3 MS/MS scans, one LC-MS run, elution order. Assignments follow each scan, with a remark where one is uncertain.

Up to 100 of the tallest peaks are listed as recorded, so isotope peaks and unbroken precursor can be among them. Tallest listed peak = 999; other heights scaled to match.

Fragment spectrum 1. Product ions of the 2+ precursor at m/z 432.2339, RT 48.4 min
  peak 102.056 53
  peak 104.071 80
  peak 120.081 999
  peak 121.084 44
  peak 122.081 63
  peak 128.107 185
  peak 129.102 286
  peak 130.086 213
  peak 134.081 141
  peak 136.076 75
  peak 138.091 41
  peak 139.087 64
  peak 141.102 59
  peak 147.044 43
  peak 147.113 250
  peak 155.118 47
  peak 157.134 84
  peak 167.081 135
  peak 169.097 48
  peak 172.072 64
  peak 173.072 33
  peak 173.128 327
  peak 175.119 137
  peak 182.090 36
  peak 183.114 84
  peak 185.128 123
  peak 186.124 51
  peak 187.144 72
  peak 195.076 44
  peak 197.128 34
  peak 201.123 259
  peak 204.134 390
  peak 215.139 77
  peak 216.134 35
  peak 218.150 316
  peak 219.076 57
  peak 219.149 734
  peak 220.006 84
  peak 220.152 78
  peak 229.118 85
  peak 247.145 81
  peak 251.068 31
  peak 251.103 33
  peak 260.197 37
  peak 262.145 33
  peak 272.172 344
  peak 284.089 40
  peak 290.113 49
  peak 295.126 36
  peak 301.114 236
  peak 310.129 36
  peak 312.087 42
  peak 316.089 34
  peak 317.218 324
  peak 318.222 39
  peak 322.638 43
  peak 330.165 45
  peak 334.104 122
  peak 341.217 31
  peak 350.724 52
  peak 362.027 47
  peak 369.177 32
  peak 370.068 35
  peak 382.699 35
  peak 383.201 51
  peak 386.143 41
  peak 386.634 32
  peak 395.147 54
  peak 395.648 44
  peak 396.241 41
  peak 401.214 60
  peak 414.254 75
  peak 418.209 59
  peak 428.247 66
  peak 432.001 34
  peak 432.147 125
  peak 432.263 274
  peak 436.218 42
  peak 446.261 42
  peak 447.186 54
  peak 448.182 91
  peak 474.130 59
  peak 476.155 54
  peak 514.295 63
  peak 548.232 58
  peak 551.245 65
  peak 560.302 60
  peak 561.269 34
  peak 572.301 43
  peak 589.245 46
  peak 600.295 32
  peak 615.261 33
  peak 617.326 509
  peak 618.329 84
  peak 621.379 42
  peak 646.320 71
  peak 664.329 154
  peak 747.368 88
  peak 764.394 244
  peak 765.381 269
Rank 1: VFGNE[Carbamidomethyl]IK
Match probability: 65%
Other candidates: nothing close
Assigned peaks: F immonium 120.081, a2 219.149, y5 617.326, y1-H2O 129.102, y1 147.113, y6 764.394, y1-NH3 130.086, y6-NH3 747.368, y5 M+1 618.329, b2 247.145, a2 M+1 220.152, y3-H2O 428.247, y4 560.302, b4 418.209, F immonium M+1 121.084, y3 446.261, y2 260.197, y6(2+) 382.699, y5-NH3 600.295

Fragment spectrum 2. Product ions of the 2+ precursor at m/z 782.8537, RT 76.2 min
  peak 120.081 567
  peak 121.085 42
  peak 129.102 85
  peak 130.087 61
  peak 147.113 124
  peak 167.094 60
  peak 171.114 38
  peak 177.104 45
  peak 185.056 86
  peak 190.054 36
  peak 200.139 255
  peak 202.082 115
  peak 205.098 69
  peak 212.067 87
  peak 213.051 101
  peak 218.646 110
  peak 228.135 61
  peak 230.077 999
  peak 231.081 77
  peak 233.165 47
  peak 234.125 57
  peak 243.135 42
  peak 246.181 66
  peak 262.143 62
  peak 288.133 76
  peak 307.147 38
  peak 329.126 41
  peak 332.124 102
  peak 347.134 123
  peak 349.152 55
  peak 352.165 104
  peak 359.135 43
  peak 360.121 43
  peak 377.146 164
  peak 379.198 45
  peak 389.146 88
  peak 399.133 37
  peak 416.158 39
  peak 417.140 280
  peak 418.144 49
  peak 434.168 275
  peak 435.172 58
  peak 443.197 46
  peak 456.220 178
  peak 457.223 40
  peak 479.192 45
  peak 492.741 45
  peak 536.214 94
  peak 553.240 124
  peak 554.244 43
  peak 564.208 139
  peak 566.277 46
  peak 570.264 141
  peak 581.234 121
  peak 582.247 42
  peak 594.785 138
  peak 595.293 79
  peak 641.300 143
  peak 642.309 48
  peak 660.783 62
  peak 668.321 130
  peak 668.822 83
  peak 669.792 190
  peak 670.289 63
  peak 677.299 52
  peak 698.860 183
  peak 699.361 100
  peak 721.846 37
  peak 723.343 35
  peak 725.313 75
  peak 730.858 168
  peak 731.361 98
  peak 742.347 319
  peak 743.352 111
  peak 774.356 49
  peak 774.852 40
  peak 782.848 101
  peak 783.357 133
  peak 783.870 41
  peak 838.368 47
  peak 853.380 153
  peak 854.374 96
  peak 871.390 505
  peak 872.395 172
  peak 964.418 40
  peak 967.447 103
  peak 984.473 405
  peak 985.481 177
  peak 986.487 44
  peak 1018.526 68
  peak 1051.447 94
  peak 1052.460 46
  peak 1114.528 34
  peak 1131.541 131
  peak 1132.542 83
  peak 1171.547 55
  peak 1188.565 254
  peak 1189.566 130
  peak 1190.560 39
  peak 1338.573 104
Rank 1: DNFGFIETANH[Carbamidomethyl]DK
Match probability: 75%
Other candidates: nothing close
Assigned peaks: b2 230.077, F immonium 120.081, y7 871.390, y8 984.473, y6 742.347, b4-NH3 417.140, b4 434.168, y10 1188.565, y3 456.220, y8 M+1 985.481, y7 M+1 872.395, b3 377.146, y7-H2O 853.380, y5 641.300, y4 570.264, b5-NH3 564.208, y10(2+) 594.785, y9 1131.541, y10 M+1 1189.566, y11(2+) 668.321, y1 147.113, y4-NH3 553.240, b5 581.234, a2 202.082, y6 M+1 743.352, internal FGF 352.165, y8-NH3 967.447, b2-NH3 213.051, b2-H2O 212.067, y1-H2O 129.102, y11(2+) M+1 668.822, y9 M+1 1132.542, b2 M+1 231.081, internal FG 205.098, y2 262.143, y1-NH3 130.087, b4 M+1 435.172, a3 349.152, y10-NH3 1171.547, b6-NH3 677.299, b4-NH3 M+1 418.144, y5 M+1 642.309, y9(2+) 566.277, y8(2+) 492.741, internal FG-CO 177.104, y8 M+2 986.487, b3-H2O 359.135, y4-NH3 M+1 554.244, b3-NH3 360.121, internal IE 243.135, F immonium M+1 121.085, y3 M+1 457.223, b4-H2O 416.158, y10 M+2 1190.560

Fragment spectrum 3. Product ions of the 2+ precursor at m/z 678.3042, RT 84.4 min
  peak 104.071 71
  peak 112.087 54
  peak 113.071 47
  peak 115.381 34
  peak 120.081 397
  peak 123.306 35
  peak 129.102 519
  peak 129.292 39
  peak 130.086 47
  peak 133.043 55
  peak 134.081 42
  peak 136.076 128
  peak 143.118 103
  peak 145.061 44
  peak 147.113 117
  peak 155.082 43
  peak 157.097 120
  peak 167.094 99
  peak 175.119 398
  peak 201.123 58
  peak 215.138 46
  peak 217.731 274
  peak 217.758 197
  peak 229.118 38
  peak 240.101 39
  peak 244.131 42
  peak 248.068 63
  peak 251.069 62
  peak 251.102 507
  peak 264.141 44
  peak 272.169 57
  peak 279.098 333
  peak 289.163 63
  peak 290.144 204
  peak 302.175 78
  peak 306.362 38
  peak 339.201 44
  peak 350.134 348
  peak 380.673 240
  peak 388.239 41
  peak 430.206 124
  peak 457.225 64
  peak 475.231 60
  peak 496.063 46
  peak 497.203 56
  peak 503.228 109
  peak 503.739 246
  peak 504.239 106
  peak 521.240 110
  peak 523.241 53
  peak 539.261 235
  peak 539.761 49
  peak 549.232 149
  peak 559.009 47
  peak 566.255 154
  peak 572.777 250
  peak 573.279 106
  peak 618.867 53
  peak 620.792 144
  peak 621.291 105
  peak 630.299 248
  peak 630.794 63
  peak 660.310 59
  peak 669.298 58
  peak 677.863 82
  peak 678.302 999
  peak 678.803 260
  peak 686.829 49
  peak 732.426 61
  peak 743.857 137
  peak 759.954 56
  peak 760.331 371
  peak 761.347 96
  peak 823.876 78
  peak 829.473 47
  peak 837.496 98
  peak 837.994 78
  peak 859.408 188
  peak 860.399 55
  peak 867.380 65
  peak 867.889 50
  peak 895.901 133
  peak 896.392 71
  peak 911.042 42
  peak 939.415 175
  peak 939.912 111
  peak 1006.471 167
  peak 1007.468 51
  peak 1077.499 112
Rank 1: DYAFVH[Carbamidomethyl]FEDR
Match probability: 75%
Other candidates: nothing close
Assigned peaks: prec(2+) 678.302, a2 251.102, y1 175.119, F immonium 120.081, y5 760.331, b3 350.134, b2 279.098, prec(2+) M+1 678.803, y7(2+) 503.739, y5(2+) 380.673, y8(2+) 539.261, y2 290.144, y6 859.408, y7 1006.471, y4 566.255, y4-NH3 549.232, y9(2+) 620.792, Y immonium 136.076, y6(2+) 430.206, y8 1077.499, y7(2+) M+1 504.239, y9(2+) M+1 621.291, prec-H2O(2+) 669.298, b4 497.203, R-NH3 immonium 112.087, y7 M+1 1007.468, y8(2+) M+1 539.761

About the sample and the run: The specimen is from Homo sapiens. The peptides result from digestion with trypsin. For these measurements the instrument was Q Exactive HF and fragmentation was done by HCD.